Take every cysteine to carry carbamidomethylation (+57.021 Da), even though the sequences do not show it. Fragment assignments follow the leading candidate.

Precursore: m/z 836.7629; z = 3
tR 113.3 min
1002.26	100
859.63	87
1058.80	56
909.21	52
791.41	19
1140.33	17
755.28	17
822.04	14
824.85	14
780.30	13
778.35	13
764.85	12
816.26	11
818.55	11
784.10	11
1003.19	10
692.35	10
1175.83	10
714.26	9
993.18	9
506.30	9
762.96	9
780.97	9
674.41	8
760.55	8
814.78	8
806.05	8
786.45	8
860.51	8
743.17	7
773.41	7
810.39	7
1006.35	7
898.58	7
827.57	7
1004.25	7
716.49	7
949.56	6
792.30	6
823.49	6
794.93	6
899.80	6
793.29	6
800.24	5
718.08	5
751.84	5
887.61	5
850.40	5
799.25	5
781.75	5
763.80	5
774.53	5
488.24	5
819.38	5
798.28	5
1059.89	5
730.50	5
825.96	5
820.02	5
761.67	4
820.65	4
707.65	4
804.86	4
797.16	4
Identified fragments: 786.45 (y7), 887.61 (y8 +T), 716.49 (y13^2), 780.30 (y15^2 +GA), 859.63 (y17^2 +GT), 909.21 (y18^2 +V), 1002.26 (y19^2 +W), 1058.80 (y20^2 +L), 1140.33 (y21^2 +Y), 760.55 (y21^3), 1175.83 (y22^2 +A), 784.10 (y22^3), 506.30 (b5), 692.35 (b6 +W), 791.41 (b7 +V), 949.56 (b9 +GT), 822.04 (y16-H2O^2), 993.18 (y19-H2O^2), 488.24 (b5-H2O), 773.41 (b7-H2O), 792.30 (b7 M+1)
Candidate: SAAYLWVGTGASEAEKTGAQELLR
Probability correct: 90%
Formula: C110H174N30O37
Calculated monoisotopic mass: 2507.2656 Da
Share of listed intensity explained: 60%
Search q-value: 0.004
Protein: Gelsolin (GSN, P06396)
Residues: 600-623
Organism: Homo sapiens
Precursor neutral mass: 2507.267 Da
Peptide ends: one end was not made by the enzyme
Residues whose order the peaks leave open: S1-A2, G8-T9, G10-A11, S12-K16, G18-R24

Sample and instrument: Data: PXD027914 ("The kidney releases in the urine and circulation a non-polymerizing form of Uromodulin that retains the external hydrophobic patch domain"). The biological material was derived from Homo sapiens. Recorded for this sample: method: Orbitrap Fusion Lumos, trypsin digest, CID. Protease: trypsin. Ion dissociation was performed by CID. Fragment tolerance: 0.5 m/z.